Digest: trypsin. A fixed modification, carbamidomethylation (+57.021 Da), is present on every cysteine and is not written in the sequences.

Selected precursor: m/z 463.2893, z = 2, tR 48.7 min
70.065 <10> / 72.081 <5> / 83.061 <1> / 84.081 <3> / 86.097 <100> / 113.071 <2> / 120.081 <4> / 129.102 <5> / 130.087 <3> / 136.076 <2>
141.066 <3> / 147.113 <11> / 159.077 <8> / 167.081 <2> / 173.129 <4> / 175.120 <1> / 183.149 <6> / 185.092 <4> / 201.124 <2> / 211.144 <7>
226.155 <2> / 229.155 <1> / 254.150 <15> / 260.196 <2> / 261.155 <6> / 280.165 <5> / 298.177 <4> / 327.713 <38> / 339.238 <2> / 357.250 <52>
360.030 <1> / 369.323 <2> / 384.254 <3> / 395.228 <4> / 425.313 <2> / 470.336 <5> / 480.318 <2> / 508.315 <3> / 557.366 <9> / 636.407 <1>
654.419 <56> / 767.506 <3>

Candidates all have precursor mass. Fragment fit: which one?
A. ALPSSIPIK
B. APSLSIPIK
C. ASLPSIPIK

C, which is ASLPSIPIK.

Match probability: 99%
Peak annotations: 147.113 (y1) | 260.196 (y2) | 357.250 (y3) | 470.336 (y4) | 557.366 (y5) | 654.419 (y6) | 327.713 (y6²⁺) | 767.506 (y7) | 384.254 (y7²⁺) | 159.077 (b2) | 129.102 (y1-H2O) | 130.087 (y1-NH3) | 339.238 (y3-H2O) | 636.407 (y6-H2O) | 141.066 (b2-H2O) | 254.150 (b3-H2O) | 167.081 (int(PS-H2O)) | 173.129 (int(SL-CO)) | 183.149 (int(LP-CO)) | 185.092 (int(PS)) | 201.124 (int(SL)) | 211.144 (int(LP)) | 280.165 (int(SLP-H2O)) | 298.177 (int(SLP)) | 395.228 (int(PSIP)) | 508.315 (int(PSIPI)) | 70.065 (Imm-P) | 84.081 (Imm-K-NH3) | 86.097 (Imm-L/I)